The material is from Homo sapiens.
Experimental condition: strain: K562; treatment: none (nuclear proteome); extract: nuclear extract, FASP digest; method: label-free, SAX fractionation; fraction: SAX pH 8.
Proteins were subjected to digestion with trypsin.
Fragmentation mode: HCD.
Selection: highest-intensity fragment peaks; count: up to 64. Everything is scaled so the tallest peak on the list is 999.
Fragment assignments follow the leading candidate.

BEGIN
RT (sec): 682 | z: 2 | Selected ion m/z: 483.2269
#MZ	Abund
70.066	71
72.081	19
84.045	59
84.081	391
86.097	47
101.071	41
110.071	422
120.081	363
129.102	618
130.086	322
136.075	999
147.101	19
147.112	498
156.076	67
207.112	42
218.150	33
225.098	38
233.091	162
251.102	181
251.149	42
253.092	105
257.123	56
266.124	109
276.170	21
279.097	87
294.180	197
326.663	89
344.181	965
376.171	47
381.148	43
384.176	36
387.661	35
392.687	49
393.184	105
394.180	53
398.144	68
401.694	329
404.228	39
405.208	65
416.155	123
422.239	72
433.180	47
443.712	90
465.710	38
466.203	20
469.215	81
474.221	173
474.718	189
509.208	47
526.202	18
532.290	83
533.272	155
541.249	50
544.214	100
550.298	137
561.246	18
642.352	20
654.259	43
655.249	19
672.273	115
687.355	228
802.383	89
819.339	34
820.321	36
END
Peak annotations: y1 +K 147.11, y2 +F 294.18, y3 +Q 422.24, y4 +Q 550.30, y5 +H 687.36, y5++ 344.18, y6 +D 802.38, y6++ 401.69, b2 +YD 279.10, b3 +H 416.16, b4 +Q 544.21, b5 +Q 672.27, b6 +F 819.34, y1-H2O 129.10, y1-NH3 130.09, y2-H2O 276.17, y3-H2O 404.23, y3-NH3 405.21, y4-H2O 532.29, y4-NH3 533.27, y6-H2O++ 392.69, y6-NH3++ 393.18, b3-H2O 398.14, b4-H2O 526.20, b5-H2O 654.26, b5-NH3 655.25, a2 251.10, parent-H2O++ 474.22, parent-NH3++ 474.72, internal-DH-CO 225.10, internal-DH 253.09, internal-QQ 257.12, internal-HQ 266.12, internal-DHQ 381.15, internal-HQQ 394.18, internal-DHQQ 509.21, internal-HQQF 541.25, imm. Q-NH3 84.05, imm. K-NH3 84.08, imm. Q 101.07, imm. H 110.07, imm. F 120.08, imm. Y 136.08
Candidate: YDHQQFK (firm, 99%)
PTMs: none
Chemical formula: C44H60N12O13
Calculated mass: 964.4403 Da
Explained intensity: 88%
Bond coverage: 6 of 6
Protein: DNA methyltransferase 1-associated protein 1 (DMAP1, Q9NPF5)
Protein positions: 178-184
Measured neutral mass: 964.439 Da
Order not fixed by the main ion series: none